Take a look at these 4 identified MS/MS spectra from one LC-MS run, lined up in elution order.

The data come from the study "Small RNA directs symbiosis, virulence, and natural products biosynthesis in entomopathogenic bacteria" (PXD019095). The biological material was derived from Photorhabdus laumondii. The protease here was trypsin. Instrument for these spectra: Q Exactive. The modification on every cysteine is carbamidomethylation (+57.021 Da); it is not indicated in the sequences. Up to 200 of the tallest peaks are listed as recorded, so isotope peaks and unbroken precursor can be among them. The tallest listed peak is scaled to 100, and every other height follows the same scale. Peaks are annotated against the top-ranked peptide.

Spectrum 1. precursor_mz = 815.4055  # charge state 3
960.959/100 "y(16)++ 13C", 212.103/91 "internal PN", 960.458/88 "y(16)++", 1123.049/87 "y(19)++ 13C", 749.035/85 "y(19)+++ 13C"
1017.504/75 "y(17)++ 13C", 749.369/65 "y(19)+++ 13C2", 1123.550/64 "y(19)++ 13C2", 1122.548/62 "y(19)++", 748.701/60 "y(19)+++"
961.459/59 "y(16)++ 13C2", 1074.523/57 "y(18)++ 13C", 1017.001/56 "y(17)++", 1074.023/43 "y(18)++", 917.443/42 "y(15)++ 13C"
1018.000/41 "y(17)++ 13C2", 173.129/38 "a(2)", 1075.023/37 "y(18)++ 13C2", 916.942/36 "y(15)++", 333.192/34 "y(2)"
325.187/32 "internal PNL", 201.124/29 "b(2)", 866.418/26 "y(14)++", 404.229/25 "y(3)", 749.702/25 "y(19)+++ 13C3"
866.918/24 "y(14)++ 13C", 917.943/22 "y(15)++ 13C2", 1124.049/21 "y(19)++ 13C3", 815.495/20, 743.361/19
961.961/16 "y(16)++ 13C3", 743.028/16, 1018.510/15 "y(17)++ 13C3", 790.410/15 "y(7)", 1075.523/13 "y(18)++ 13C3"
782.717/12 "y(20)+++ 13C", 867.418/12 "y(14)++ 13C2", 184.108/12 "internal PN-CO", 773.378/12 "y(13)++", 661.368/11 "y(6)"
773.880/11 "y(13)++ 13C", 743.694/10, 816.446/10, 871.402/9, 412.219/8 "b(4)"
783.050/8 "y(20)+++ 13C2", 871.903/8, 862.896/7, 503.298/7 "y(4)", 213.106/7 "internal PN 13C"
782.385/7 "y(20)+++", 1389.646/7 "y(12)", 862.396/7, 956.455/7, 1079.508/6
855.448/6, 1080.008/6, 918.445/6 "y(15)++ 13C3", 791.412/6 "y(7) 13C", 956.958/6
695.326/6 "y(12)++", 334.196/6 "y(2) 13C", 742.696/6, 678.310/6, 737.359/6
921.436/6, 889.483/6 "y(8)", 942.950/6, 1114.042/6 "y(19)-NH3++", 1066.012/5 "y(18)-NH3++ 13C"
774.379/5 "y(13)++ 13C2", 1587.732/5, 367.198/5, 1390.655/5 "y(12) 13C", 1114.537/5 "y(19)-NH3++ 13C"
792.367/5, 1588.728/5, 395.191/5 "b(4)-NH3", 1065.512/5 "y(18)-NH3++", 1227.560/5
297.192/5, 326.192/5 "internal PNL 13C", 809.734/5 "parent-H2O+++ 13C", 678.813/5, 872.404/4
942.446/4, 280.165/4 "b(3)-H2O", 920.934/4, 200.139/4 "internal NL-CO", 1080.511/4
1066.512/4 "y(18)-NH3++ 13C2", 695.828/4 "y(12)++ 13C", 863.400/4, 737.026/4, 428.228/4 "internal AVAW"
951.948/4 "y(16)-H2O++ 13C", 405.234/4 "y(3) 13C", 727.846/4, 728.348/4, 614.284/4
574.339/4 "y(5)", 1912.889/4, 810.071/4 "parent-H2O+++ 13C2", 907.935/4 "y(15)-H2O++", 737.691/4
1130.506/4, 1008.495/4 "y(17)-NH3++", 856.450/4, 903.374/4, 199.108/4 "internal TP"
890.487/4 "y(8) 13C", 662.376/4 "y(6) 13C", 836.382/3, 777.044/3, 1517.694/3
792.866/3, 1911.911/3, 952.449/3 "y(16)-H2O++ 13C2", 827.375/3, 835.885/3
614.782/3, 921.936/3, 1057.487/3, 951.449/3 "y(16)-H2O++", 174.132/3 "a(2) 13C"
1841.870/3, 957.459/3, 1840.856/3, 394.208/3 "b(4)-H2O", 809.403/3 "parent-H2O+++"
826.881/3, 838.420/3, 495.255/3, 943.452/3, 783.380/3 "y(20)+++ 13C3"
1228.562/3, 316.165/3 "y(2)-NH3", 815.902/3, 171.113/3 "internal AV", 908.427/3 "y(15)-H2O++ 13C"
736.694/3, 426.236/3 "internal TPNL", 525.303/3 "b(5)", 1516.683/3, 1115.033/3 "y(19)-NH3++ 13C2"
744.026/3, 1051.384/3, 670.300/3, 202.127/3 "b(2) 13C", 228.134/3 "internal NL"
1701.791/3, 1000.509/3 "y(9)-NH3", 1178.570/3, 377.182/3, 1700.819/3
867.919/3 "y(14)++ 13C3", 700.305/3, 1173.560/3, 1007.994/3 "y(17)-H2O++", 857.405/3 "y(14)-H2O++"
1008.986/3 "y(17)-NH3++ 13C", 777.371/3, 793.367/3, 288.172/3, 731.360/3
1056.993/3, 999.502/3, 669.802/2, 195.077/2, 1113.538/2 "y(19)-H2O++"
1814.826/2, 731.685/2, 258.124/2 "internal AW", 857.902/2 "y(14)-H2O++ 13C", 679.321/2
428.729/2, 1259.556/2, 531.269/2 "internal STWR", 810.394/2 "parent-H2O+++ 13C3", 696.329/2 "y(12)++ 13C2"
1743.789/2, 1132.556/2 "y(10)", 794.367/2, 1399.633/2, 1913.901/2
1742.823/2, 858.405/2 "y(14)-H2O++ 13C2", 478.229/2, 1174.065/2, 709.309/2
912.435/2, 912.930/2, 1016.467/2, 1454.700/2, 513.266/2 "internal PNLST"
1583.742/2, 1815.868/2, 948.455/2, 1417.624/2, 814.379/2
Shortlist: {"VTPNLSTWRPCDQVESAVAWK": "99%"}
Calculated mass: 2443.1954 Da
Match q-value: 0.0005
Protein match: Transketolase (tkt, A0A6L9JJE9)
Measured neutral mass: 2443.195 Da

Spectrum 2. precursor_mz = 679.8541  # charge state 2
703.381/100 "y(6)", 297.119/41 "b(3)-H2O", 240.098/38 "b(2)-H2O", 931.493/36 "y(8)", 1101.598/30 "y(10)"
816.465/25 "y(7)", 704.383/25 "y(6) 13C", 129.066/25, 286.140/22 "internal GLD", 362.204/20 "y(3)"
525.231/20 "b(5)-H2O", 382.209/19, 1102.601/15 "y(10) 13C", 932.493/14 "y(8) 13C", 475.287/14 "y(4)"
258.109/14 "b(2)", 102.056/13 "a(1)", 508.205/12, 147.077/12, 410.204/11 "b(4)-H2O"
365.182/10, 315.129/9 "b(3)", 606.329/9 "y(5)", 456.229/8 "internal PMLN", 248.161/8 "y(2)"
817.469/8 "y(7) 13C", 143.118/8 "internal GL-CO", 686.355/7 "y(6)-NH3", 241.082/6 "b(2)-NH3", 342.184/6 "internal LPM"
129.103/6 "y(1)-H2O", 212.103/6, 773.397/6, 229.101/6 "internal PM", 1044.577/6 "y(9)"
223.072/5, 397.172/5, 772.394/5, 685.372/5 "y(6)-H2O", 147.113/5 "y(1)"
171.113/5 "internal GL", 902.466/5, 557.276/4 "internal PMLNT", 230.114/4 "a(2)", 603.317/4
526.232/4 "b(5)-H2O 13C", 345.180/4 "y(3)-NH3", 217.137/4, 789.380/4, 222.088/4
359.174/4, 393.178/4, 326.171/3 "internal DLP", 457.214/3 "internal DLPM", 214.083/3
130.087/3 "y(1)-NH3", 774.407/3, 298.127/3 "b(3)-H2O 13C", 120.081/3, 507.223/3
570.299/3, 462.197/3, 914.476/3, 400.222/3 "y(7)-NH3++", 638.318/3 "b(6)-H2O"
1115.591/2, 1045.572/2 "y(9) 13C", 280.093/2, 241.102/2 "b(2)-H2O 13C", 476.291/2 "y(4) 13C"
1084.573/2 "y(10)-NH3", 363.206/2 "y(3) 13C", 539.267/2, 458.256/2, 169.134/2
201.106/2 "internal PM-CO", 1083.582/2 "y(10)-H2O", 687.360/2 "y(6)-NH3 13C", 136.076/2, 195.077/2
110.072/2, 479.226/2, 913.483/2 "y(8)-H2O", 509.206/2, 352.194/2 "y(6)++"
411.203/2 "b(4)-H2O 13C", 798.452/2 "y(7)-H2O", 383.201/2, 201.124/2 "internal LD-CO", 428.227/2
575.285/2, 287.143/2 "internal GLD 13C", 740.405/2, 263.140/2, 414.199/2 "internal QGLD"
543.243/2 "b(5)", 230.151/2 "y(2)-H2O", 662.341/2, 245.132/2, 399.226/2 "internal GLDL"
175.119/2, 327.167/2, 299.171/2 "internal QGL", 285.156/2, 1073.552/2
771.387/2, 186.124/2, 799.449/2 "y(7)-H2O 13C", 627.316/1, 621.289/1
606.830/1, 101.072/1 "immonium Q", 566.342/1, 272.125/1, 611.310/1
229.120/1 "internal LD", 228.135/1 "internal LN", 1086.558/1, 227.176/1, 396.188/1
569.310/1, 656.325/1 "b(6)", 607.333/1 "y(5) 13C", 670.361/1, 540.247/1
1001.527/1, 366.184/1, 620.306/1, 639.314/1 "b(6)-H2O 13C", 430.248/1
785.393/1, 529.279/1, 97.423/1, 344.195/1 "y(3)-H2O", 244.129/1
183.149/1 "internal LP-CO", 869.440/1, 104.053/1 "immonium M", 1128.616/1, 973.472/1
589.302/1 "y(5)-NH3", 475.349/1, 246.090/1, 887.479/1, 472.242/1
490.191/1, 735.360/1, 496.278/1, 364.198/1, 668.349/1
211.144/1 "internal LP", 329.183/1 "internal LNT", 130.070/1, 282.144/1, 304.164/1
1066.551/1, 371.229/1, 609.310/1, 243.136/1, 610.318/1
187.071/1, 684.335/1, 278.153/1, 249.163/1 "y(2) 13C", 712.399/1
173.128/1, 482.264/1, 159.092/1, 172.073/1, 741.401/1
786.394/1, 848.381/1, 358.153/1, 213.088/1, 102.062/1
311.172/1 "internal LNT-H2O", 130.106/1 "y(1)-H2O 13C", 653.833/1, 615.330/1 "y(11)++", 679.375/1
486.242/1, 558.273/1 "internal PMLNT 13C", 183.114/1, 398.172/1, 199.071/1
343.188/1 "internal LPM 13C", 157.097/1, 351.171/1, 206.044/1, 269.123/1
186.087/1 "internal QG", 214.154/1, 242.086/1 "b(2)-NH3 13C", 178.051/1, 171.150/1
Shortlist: {"EQGLDLPMLNTK": "99%"}
Calculated mass: 1357.6912 Da
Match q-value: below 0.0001
Protein match: Urocanate hydratase (hutU, Q7N295)
Measured neutral mass: 1357.694 Da
Further peaks fit a co-eluting peptide: IMNVLGEPIDMK (2+, m/z 680.35): b(2) at 245.13, y(2) at 278.15, b(3) at 359.17, y(3) at 393.18, y(5) at 603.32, y(7) at 789.38, y(8) at 902.47, y(9) at 1001.53, y(10) at 1115.59

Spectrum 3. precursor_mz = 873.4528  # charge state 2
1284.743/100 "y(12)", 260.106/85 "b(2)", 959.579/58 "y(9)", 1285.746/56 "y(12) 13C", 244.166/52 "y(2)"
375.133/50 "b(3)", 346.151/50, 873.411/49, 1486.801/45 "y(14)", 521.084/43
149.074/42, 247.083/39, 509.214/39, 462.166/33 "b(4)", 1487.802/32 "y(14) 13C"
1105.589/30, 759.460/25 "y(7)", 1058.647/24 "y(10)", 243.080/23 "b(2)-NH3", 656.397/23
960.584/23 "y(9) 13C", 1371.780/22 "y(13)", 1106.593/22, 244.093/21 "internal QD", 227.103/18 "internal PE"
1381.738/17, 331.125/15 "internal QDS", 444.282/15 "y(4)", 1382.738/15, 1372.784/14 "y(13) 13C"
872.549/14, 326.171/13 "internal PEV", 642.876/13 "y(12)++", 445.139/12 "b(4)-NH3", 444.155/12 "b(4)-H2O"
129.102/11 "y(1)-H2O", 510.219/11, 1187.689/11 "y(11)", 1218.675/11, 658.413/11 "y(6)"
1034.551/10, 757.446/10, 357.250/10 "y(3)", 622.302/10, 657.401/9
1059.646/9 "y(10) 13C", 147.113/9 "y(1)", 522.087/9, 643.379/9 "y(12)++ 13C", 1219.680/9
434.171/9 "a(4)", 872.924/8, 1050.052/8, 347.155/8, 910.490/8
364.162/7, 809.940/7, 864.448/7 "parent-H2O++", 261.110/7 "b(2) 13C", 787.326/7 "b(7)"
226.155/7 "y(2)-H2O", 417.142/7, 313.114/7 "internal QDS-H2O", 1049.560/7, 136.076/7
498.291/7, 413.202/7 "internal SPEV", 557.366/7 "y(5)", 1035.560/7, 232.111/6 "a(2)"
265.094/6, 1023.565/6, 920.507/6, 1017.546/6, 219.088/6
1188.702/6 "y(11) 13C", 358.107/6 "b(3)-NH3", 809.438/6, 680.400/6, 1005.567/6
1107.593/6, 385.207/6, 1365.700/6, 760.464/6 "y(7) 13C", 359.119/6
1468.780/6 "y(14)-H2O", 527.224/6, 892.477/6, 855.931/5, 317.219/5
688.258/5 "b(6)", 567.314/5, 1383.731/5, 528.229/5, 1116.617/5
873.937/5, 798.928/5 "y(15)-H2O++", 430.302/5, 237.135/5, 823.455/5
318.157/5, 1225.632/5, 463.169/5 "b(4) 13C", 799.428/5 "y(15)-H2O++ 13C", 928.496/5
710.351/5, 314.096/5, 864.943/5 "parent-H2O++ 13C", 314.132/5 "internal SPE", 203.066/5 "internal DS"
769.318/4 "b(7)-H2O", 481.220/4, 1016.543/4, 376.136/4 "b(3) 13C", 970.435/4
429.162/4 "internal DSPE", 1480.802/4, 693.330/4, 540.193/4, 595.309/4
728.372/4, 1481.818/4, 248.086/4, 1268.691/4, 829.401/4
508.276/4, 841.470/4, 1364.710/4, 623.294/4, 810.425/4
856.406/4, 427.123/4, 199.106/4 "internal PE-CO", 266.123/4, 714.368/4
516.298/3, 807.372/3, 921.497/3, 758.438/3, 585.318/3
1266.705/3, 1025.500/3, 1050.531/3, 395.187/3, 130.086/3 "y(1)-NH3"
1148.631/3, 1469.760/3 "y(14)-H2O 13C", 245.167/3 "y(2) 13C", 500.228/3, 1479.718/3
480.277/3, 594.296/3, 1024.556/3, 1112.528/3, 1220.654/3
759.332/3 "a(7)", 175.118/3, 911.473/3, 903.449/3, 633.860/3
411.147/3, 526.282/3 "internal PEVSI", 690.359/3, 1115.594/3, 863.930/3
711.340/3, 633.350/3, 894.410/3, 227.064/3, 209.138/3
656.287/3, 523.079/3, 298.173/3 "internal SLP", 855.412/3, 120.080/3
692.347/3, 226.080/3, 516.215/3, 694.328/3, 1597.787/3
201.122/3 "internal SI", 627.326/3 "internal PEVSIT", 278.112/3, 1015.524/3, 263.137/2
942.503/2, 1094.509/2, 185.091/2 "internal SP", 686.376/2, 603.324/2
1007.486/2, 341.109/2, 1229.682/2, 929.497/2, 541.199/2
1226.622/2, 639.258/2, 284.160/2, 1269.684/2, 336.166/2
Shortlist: {"MQDSPEVSITTLSLPK": "99%"}
Calculated mass: 1744.8917 Da
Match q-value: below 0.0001
Protein match: Virulence protein (GPY51_19940, A0A6L9JVW7)
Measured neutral mass: 1744.891 Da

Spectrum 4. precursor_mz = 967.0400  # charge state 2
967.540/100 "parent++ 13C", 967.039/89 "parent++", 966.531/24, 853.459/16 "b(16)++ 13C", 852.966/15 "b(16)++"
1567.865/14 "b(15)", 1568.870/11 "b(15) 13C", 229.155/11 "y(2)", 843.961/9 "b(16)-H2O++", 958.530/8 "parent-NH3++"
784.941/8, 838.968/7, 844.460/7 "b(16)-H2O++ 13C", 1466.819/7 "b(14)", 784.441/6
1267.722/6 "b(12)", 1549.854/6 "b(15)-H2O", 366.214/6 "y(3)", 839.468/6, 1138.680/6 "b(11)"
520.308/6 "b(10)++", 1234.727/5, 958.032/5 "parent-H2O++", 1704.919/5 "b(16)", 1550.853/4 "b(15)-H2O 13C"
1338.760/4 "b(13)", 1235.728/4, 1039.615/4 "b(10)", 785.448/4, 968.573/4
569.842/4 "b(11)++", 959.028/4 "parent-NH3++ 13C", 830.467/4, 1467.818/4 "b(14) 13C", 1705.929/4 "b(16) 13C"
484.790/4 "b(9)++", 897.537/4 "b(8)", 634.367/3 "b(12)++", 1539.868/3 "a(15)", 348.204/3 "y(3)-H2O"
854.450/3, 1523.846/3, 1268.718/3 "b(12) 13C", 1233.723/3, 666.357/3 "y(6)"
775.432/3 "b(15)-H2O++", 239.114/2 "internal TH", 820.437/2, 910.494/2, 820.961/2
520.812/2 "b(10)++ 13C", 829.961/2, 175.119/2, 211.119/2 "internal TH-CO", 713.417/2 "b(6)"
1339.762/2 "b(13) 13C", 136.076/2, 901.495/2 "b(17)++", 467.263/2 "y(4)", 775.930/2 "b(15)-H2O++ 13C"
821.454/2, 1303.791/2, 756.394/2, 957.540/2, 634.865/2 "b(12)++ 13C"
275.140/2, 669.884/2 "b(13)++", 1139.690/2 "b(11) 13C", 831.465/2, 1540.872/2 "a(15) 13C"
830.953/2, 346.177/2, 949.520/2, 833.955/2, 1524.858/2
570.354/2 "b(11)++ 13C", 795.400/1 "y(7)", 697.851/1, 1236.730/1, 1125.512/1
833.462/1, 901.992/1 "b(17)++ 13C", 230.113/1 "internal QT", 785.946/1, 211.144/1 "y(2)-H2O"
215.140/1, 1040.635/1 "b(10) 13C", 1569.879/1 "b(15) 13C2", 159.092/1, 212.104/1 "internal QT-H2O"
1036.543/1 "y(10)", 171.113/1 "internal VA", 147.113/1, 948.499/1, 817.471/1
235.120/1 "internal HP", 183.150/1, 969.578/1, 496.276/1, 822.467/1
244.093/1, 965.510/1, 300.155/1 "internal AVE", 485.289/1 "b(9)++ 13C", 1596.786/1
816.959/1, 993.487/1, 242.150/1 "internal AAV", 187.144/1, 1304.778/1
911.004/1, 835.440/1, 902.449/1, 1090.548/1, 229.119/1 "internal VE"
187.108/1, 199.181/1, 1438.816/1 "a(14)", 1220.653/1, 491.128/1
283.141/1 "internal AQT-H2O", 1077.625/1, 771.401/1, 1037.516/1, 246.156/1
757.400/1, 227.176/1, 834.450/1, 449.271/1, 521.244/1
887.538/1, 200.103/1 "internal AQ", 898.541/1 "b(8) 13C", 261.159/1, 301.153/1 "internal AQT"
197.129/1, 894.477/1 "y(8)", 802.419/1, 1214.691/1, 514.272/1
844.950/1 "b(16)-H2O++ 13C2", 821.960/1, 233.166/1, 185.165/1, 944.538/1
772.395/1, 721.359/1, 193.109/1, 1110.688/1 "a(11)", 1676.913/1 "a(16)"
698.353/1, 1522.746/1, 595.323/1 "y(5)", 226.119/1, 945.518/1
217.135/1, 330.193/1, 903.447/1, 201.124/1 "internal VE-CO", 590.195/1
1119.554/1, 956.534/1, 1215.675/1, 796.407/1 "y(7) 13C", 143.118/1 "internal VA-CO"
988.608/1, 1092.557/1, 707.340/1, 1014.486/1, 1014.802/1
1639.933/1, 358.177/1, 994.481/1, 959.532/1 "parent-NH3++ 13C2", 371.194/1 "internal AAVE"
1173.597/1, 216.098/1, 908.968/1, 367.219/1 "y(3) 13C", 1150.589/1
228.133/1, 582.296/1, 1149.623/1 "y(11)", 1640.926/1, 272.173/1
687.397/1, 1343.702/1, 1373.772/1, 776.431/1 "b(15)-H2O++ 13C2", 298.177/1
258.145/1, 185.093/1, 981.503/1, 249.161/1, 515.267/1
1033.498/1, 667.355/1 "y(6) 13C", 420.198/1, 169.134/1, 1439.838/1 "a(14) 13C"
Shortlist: {"RIVNMVALAAVEAQTHPL": "99%"}
Calculated mass: 1932.0615 Da
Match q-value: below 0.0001
Protein match: NADP-dependent malic enzyme (GPY51_00960, A0A6L9JEY3)
Measured neutral mass: 1932.065 Da